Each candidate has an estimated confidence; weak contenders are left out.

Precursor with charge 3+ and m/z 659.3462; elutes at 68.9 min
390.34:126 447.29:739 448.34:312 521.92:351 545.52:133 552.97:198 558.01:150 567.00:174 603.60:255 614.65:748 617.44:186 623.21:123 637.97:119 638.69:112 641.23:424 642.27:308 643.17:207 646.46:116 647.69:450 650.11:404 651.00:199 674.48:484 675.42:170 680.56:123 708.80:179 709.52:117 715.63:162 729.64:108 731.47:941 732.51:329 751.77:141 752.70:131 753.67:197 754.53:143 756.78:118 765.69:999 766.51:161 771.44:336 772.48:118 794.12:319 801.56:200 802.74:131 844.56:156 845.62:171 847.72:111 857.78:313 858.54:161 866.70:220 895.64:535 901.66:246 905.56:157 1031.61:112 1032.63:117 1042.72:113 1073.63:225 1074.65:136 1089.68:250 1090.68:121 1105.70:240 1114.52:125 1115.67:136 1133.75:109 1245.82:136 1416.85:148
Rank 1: MLLNGELPYTIGGGIGQSR
Assignment confidence: confident, 99%
Modified residues: none
Formula: C86H142N24O27S
Calculated monoisotopic mass: 1975.0197 Da
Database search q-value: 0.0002
Protein: Aspartate--ammonia ligase (asnA, Q183C9)
Location: 280-298
Precursor neutral mass: 1975.017 Da
Fragment annotation:
390.34 → y3
447.29 → y4
617.44 → y6
674.48 → y7
731.47 → y8
844.56 → y9
603.60 → y12 2+
866.70 → y17 2+
771.44 → b7
1031.61 → b9
567.00 → b10 2+
1245.82 → b11
680.56 → b13 2+
1416.85 → b14
708.80 → b14 2+
765.69 → b15 2+
794.12 → b16 2+
901.66 → b18 2+
558.01 → b10-H2O 2+
614.65 → b11-H2O 2+
857.78 → b17 2+ or y17-H2O 2+
675.42 → y7 isotope
732.51 → y8 isotope
772.48 → b7 isotope

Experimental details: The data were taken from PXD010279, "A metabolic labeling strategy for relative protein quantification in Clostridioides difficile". Sample from Clostridioides difficile 630. The sample: strain: 630Δerm; material: cells; extract: cytosolic protein fraction; medium: brain heart infusion (BHI) complex medium; time: late exponential phase; internal standard: 15N-labelled cells grown on 15N-CDCM. Peptides were generated by digestion with trypsin. Mass spectrometer LTQ Orbitrap Velos, fragmentation CID. The fragment scans are low resolution (about ±0.5 m/z).